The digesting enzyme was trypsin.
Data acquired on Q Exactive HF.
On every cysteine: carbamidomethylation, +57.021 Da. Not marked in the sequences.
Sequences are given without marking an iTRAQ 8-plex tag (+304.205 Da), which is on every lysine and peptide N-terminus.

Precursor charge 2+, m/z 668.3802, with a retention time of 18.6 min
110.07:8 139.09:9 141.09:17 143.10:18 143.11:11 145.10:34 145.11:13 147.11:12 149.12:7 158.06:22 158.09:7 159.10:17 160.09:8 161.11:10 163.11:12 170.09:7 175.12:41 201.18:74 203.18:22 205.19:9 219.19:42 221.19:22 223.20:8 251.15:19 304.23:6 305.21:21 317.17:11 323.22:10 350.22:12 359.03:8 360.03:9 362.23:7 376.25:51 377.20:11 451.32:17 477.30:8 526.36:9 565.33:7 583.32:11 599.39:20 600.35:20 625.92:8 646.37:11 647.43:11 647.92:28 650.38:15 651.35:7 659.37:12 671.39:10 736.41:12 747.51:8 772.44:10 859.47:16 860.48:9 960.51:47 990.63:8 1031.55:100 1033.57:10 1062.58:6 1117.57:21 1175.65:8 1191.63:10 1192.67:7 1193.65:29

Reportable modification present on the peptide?
No, there is none to report.

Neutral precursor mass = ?
Computed: 1334.746 Da. Method: (m/z − 1.00728) × 2.

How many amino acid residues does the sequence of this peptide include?
The peptide is 11 residues long.

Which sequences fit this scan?
ATSTAPATGVR, 99%

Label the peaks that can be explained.
175.12 = y1, 600.35 = y6, 671.39 = y7, 772.44 = y8, 859.47 = y9, 960.51 = y10, 376.25 = b1, 477.30 = b2, 736.41 = b5, 1062.58 = b9, 158.09 = y1-NH3, 583.32 = y6-NH3, 659.37 = prec-H2O(2+)

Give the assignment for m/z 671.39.
The ion y7 gives the peak at m/z 671.39; it corresponds to the last 7 residues (APATGVR), charge 1+.